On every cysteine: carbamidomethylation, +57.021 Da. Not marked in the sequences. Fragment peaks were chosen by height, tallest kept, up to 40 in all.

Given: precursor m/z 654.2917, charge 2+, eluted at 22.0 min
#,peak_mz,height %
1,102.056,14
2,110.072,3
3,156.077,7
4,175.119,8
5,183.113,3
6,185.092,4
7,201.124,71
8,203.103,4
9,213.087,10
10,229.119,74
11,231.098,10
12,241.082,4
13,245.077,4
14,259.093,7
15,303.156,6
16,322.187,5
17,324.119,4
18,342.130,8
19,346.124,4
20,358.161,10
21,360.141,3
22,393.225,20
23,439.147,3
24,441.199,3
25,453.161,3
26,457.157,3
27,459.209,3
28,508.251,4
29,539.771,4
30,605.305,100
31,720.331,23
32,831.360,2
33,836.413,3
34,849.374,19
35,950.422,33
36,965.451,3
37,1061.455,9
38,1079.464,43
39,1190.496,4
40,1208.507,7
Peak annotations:
m/z 175.119: y1 +R
m/z 322.187: y2 +F
m/z 393.225: y3 +A
m/z 508.251: y4 +D
m/z 605.305: y5 +P
m/z 303.156: y5++
m/z 720.331: y6 +D
m/z 849.374: y7 +E
m/z 950.422: y8 +T
m/z 1079.464: y9 +E
m/z 1208.507: y10 +E
m/z 229.119: b2 +VE
m/z 358.161: b3 +E
m/z 459.209: b4 +T
m/z 831.360: y7-H2O
m/z 1061.455: y9-H2O
m/z 1190.496: y10-H2O
m/z 441.199: b4-H2O
m/z 201.124: a2
m/z 185.092: internal DP-CO
m/z 203.103: internal ET-CO
m/z 213.087: internal DP
m/z 231.098: internal ET
m/z 241.082: internal EE-H2O
m/z 245.077: internal ED
m/z 259.093: internal EE
m/z 324.119: internal EDP-H2O
m/z 342.130: internal EDP
m/z 346.124: internal TED
m/z 360.141: internal EET
m/z 457.157: internal EDPD
m/z 102.056: Imm-E
Suggested sequence: VEETEDPDAFR 99%
PTMs: none
Calculated monoisotopic mass: 1306.5677 Da
Backbone bonds with an ion: 10 of 10
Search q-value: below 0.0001
Protein: Large ribosomal subunit assembly factor BipA (typA, A0A6L9JPV0)
Organism: Photorhabdus laumondii
Precursor neutral mass: 1306.569 Da

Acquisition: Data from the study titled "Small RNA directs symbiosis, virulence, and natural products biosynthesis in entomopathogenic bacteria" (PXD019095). Organism(s): Photorhabdus laumondii. Enzymatic digestion was performed using trypsin. MS instrument: Q Exactive.